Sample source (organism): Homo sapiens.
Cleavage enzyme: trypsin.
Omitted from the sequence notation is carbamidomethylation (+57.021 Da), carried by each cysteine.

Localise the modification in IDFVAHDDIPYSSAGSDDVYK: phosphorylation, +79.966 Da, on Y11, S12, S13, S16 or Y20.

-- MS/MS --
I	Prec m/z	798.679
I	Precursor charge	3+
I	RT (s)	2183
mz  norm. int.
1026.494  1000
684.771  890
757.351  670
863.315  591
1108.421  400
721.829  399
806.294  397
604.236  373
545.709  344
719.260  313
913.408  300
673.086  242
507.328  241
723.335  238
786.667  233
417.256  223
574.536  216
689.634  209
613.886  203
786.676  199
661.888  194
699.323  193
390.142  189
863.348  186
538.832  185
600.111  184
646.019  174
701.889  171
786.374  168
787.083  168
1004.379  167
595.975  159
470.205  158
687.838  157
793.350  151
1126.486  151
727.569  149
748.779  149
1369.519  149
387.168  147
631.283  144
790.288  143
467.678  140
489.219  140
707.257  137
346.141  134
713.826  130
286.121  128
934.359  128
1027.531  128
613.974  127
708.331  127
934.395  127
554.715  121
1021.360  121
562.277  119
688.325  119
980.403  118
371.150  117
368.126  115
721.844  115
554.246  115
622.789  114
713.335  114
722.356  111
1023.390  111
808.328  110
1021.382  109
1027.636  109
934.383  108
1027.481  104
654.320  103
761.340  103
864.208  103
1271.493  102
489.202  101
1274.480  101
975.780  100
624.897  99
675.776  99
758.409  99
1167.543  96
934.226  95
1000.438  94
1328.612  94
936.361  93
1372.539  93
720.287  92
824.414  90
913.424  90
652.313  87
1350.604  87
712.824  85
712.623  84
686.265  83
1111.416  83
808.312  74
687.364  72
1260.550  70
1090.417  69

The modification is on Y20: IDFVAHDDIPYSSAGSDDVY(+79.97)K. There is a fit between y2 at 390.142, y4 at 604.236 and y5 at 719.260 and Y20, and none between y2 at 390.142, y4 at 604.236 and y5 at 719.260 and S16. Modification at Y20 explains y4 at 604.236, y6 at 806.294 and y7 at 863.315; modification at S13 does not. Judged by y4 at 604.236, y6 at 806.294 and y7 at 863.315, the fit is to Y20 and not to S12.

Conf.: 0.99
What each peak is:
y2	390.142
y8^2	467.678
y3	489.219
y10-18^2	545.709
y10^2	554.715
b10^2	562.277
y4	604.236
y12-18^2	675.776
y12^2	684.771
y5	719.260
b13-18^2	721.829
b14-18^2	757.351
y6	806.294
y7	863.315
b8	913.408
y8	934.359
y9-17	1004.379
y9	1021.382
b9	1026.494
y10-18	1090.417
y10	1108.421
y11	1271.493